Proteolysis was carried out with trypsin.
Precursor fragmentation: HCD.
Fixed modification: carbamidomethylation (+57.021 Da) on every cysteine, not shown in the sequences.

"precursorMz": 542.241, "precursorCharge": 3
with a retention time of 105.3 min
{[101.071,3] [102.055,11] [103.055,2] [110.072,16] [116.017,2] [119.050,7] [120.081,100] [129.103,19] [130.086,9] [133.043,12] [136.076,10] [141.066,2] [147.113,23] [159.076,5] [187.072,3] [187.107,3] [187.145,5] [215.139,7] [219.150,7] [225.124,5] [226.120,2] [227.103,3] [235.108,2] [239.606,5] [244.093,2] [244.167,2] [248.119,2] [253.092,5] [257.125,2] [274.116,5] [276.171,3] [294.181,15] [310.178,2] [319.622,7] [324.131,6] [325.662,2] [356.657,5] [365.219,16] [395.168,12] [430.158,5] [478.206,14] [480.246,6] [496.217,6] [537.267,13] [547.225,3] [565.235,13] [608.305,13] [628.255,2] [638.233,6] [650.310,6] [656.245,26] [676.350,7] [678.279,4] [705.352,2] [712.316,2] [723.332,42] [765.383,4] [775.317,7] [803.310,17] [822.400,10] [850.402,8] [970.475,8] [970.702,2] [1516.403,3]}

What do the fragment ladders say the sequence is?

The precursor appears at m/z 542.241 with charge 3+; its neutral mass is 1623.701 Da.

y series | from C-terminus | start H2O + H+ (19.018):
y1 147.113: +128.095 = K
y2 294.181: +147.068 = F
y3 365.219: +71.038 = A
y4 480.246: +115.027 = a mass that would fit D
y5 537.267: +57.021 = G
y6 608.305: +71.038 = A
y7 723.332: +115.027 = D
y8 822.400: +99.068 = V
Beyond the last y ion, up to the whole peptide (MH+): 802.31 = a gap (residues unknown)

b series, read from the N-terminus, starting from a proton (1.007):
b2 253.092: +252.085 = maybe D + H; order not shown
b3 324.131: +71.039 = A
b4 395.168: +71.037 = A
b5 496.217: +101.049 = T
b6 656.245: +160.028 = C(+57.02)
b7 803.310: +147.065 = F

The steps fix [gap 252.085]AATCFVDAG[gap 115.027]AFK, where a mass stands for residues that they leave open.

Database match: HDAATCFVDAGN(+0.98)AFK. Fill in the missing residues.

HD accounts for the 252.085 gap (calc. 252.086).
N(+0.98) accounts for the 115.027 gap (calc. 115.027).
Total: 1623.699 Da calculated, 1623.701 Da from the precursor.

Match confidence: 0.99
Fragment assignments: 110.072 immonium H, 120.081 immonium F, 129.103 y1-H2O, 130.086 y1-NH3, 133.043 immonium C(cam), 147.113 y1, 159.076 int(DA-CO), 187.072 int(DA), 239.606 b5-H2O²⁺, 244.093 int(DAG), 253.092 b2, 276.171 y2-H2O, 294.181 y2, 319.622 b6-H2O²⁺, 324.131 b3, 365.219 y3, 395.168 b4, 478.206 b5-H2O, 480.246 y4, 496.217 b5, 537.267 y5, 608.305 y6, 628.255 a6, 638.233 b6-H2O, 656.245 b6, 723.332 y7, 775.317 a7, 803.310 b7, 822.400 y8